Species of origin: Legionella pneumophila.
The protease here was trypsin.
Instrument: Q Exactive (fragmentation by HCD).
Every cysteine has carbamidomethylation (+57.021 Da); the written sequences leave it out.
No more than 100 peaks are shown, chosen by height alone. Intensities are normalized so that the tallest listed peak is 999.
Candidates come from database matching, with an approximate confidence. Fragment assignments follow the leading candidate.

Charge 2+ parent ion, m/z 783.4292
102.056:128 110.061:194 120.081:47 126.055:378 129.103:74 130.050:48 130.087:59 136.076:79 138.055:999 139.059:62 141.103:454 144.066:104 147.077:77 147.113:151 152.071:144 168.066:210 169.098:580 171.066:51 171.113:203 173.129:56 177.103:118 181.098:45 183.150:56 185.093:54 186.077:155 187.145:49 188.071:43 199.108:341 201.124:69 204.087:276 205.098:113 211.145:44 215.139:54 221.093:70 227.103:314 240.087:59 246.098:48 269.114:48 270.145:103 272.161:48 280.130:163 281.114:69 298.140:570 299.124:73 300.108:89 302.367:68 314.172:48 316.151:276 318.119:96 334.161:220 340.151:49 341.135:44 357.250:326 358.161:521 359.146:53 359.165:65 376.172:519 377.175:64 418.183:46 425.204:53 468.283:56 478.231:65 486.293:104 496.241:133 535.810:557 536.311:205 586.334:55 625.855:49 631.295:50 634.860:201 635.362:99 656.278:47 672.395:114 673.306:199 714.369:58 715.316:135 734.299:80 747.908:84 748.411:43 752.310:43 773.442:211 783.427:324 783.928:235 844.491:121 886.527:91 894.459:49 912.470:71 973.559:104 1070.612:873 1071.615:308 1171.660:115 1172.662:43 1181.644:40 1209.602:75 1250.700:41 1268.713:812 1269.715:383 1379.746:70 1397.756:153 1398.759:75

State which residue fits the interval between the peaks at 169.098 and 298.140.
Taking the difference yields 129.042, in agreement with glutamate (E), residue mass 129.043.

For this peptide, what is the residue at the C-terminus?
Lysine (K).

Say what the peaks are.
147.113 [y1 +K] | 357.250 [y3 +PI] | 486.293 [y4 +E] | 672.395 [y6 +SV] | 773.442 [y7 +T] | 886.527 [y8 +L] | 973.559 [y9 +S] | 1070.612 [y10 +P] | 535.810 [y10++] | 1171.660 [y11 +T] | 586.334 [y11++] | 1268.713 [y12 +P] | 634.860 [y12++] | 1397.756 [y13 +E] | 747.908 [y14++ +P] | 169.098 [b2 +AP] | 298.140 [b3 +E] | 496.241 [b5 +PT] | 894.459 [b9] | 1209.602 [b12 +SVE] | 129.103 [y1-H2O] | 130.087 [y1-NH3] | 468.283 [y4-H2O] | 1250.700 [y12-H2O] | 625.855 [y12-H2O++] | 1379.746 [y13-H2O] | 280.130 [b3-H2O] | 478.231 [b5-H2O] | 141.103 [a2] | 270.145 [a3] | 783.427 [precursor++] | 171.113 [int PT-CO] | 173.129 [int SL-CO] | 181.098 [int PT-H2O] | 183.150 [int PI-CO] | 185.093 [int PS] | 187.145 [int LT-CO] | 199.108 [int PT] | 201.124 [int SL] | 211.145 [int PI] | 215.139 [int LT] | 227.103 [int PE] | 316.151 [int SVE] | 425.204 [int PEPT] | 102.056 [Imm-E] | 536.311 [y10++ iso1] | 635.362 [y12++ iso1] | 748.411 [y14++ iso1] | 783.928 [precursor++ iso1] | 1071.615 [y10 iso1] | 1172.662 [y11 iso1] | 1269.715 [y12 iso1] | 1398.759 [y13 iso1]

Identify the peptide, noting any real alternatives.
{"APEPTPSLTSVEPIK": "firm, 99%"}

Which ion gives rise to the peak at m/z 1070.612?
Identity of m/z 1070.612: y10 - the last 10 residues (PSLTSVEPIK), charge 1+.